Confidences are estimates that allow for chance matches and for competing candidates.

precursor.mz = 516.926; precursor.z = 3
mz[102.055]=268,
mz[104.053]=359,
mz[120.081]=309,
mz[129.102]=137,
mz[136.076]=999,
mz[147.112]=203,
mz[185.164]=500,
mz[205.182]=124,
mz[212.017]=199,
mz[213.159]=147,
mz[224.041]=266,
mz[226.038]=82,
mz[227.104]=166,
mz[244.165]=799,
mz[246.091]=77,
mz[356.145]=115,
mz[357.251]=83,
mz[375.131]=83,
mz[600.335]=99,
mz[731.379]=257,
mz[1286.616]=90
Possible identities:
1) VISPEEYMNELPK: almost certain, 99%
PTMs: none
Calculated monoisotopic mass: 1547.7541 Da
Share of listed intensity explained: 80%
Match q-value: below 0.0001
Organism: Bacillus subtilis
Precursor neutral mass: 1547.756 Da
Residues the ladder does not order: V1-I2, S3-Y7, N9-E10
Labelled peaks:
m/z 102.06: imm E
m/z 104.05: imm M
m/z 129.10: y1-H2O
m/z 136.08: imm Y
m/z 147.11: y1
m/z 185.16: a2
m/z 213.16: b2
m/z 227.10: internal PE
m/z 244.17: y2
m/z 246.09: internal MN
m/z 356.15: internal PEE
m/z 357.25: y3
m/z 375.13: internal MNE
m/z 600.34: y5
m/z 731.38: y6

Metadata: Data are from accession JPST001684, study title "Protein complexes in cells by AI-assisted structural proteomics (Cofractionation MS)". The sample comes from Bacillus subtilis subsp. subtilis str. 168. The sample: strain: 168. Enzymatic digestion was performed using trypsin. MS used: Q Exactive.